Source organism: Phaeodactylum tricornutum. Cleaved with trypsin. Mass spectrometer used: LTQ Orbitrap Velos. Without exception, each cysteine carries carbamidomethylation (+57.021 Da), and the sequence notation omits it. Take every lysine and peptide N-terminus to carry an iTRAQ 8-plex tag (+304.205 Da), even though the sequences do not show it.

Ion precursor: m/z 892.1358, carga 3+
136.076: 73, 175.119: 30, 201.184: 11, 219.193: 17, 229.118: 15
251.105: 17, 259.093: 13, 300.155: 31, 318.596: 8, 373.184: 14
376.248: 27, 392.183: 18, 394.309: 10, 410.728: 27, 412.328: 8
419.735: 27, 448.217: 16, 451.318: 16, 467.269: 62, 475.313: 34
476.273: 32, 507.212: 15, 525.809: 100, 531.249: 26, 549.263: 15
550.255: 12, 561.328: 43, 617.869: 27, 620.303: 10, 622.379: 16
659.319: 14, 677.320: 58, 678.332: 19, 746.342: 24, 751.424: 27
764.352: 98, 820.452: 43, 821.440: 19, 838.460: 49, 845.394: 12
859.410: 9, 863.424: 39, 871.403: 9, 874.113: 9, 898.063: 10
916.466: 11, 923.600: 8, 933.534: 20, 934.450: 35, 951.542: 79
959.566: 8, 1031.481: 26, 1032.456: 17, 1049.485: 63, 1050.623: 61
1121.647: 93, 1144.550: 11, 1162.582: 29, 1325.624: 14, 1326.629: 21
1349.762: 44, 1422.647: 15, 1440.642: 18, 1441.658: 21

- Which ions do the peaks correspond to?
  175.119 [y(1)] | 448.217 [y(4)] | 549.263 [y(5)] | 620.303 [y(6)] | 677.320 [y(7)] | 764.352 [y(8)] | 863.424 [y(9)] | 934.450 [y(10)] | 1049.485 [y(11)] | 1162.582 [y(12)] | 1325.624 [y(13)] | 1440.642 [y(14)] | 376.248 [b(1)] | 475.313 [b(2)] | 622.379 [b(3)] | 751.424 [b(4)] | 838.460 [b(5)] | 951.542 [b(6)] | 1050.623 [b(7)] | 1121.647 [b(8)] | 1349.762 [b(10)] | 373.184 [y(3)-H2O] | 531.249 [y(5)-H2O] | 659.319 [y(7)-H2O] | 746.342 [y(8)-H2O] | 916.466 [y(10)-H2O] | 1031.481 [y(11)-H2O] | 1032.456 [y(11)-NH3] | 1144.550 [y(12)-H2O] | 1422.647 [y(14)-H2O] | 820.452 [b(5)-H2O] | 933.534 [b(6)-H2O] | 229.118 [internal-ID] | 300.155 [internal-AID] | 392.183 [internal-IDY] | 136.076 [immonium Y] | 1326.629 [y(13) M+1]

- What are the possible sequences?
  AVFESLVAIDYIDAVSGATGTDR
Probability: 99%

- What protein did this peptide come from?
  GST C-terminal domain-containing protein (PHATRDRAFT_45899, B7FZ32), residues 132 to 154.

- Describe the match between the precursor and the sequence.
  Calculation gives m/z 892.1341, hence an error of +1.9 ppm.